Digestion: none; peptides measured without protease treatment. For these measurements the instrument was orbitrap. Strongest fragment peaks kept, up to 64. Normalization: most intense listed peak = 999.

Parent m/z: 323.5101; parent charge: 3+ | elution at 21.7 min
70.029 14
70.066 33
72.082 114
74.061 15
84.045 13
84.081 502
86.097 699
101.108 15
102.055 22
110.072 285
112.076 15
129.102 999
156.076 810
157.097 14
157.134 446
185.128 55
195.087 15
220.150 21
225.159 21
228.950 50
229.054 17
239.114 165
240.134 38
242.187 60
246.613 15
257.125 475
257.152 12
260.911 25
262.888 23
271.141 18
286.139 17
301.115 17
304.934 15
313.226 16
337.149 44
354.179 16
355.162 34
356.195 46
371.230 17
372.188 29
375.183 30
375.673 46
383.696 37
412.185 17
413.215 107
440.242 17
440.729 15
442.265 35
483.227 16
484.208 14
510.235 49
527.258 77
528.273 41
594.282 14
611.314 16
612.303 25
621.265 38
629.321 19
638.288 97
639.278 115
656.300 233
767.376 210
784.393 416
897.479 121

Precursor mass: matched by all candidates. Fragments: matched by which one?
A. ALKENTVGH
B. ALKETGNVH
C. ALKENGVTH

C, that is, ALKENGVTH.

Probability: 0.99
Peak annotations: 72.082: immonium V, 74.061: immonium T, 84.045: immonium E-H2O, 84.081: immonium K-NH3, 86.097: immonium L/I, 101.108: immonium K, 102.055: immonium E, 110.072: immonium H, 129.102: internal GV-CO, 156.076: y1+, 157.097: internal GV, 157.134: a2+, 185.128: b2+, 239.114: y2-H2O+, 242.187: internal LK, 257.125: y2+, 271.141: internal NGV, 301.115: internal ENG, 313.226: b3+, 354.179: internal KEN-H2O, 356.195: y3+, 371.230: internal LKE, 372.188: internal KEN, 383.696: y7-H2O++, 413.215: y4+, 440.242: y8-H2O++, 440.729: y8-NH3++, 442.265: b4+, 510.235: y5-NH3+, 527.258: y5+, 638.288: y6-H2O+, 639.278: y6-NH3+, 656.300: y6+, 784.393: y7+, 897.479: y8+